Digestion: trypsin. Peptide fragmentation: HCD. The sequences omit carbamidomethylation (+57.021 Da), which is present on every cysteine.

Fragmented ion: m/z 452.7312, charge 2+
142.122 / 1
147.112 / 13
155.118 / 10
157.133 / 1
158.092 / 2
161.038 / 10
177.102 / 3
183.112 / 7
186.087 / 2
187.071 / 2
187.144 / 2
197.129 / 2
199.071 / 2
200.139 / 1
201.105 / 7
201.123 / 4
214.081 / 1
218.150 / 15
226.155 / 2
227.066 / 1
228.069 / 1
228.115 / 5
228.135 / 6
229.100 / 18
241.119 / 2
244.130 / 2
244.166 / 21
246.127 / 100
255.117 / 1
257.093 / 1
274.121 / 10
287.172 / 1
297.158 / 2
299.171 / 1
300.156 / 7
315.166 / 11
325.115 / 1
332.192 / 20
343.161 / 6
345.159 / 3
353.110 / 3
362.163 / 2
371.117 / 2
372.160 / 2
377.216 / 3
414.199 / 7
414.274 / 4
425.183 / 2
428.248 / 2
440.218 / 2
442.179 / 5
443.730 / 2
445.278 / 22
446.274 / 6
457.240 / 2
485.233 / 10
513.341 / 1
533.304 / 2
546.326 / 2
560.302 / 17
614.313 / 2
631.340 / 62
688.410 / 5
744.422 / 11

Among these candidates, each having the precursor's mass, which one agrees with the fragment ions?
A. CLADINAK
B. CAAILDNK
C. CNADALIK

The answer is CLADINAK, option A.

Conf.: secure
Assignments: y1 at 147.112 | y2 at 218.150 | y3 at 332.192 | y4 at 445.278 | y5 at 560.302 | y6 at 631.340 | y7 at 744.422 | b2 at 274.121 | b3 at 345.159 | y2-H2O at 200.139 | y2-NH3 at 201.123 | y3-NH3 at 315.166 | y4-NH3 at 428.248 | y6-NH3 at 614.313 | b4-H2O at 442.179 | a2 at 246.127 | prec-H2O++ at 443.730 | NA-CO internal at 158.092 | NA internal at 186.087 | AD internal at 187.071 | IN internal at 228.135 | INA internal at 299.171 | LAD internal at 300.156 | DIN internal at 343.161 | ADIN internal at 414.199